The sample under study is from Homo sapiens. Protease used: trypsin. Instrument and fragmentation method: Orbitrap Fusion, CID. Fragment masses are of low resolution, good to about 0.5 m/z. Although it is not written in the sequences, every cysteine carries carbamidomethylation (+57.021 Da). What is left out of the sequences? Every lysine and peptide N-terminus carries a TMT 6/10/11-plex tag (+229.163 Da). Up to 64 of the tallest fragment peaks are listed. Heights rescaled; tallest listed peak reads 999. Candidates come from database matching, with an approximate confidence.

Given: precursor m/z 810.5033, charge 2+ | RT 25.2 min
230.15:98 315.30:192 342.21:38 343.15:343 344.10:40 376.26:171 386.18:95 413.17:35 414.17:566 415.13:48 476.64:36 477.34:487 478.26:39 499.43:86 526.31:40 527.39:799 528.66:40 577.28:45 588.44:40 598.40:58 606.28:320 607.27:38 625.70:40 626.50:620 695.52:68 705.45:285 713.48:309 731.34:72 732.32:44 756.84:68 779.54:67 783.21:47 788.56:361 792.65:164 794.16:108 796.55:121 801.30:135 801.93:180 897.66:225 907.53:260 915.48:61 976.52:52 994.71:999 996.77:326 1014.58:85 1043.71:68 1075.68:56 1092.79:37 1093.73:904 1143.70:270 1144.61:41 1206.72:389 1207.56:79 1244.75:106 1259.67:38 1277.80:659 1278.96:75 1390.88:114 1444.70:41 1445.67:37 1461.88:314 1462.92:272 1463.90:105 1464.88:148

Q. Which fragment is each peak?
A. 376.26: y1, 477.34: y2, 606.28: y3, 705.45: y4, 907.53: y6, 994.71: y7, 1093.73: y8, 1206.72: y9, 1277.80: y10, 343.15: b1, 414.17: b2, 527.39: b3, 626.50: b4, 713.48: b5, 915.48: b7, 1014.58: b8, 1143.70: b9, 1244.75: b10, 588.44: y3-H2O, 976.52: y7-H2O, 1075.68: y8-H2O, 1259.67: y10-H2O, 695.52: b5-H2O, 796.55: b6-H2O, 897.66: b7-H2O, 315.30: a1, 386.18: a2, 499.43: a3, 598.40: a4, 801.30: p-H2O 2+, 415.13: b2 M+1, 478.26: y2 M+1, 607.27: y3 M+1, 1144.61: b9 M+1, 1207.56: y9 M+1, 1278.96: y10 M+1

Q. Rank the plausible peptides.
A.
* IAIVSTTVETK (prob. 0.99)

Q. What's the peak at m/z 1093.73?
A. m/z 1093.73 is y8: the last 8 residues (VSTTVETK), charge 1+.

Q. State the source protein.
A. Rab GDP dissociation inhibitor beta (GDI2, P50395), residues 350 to 360.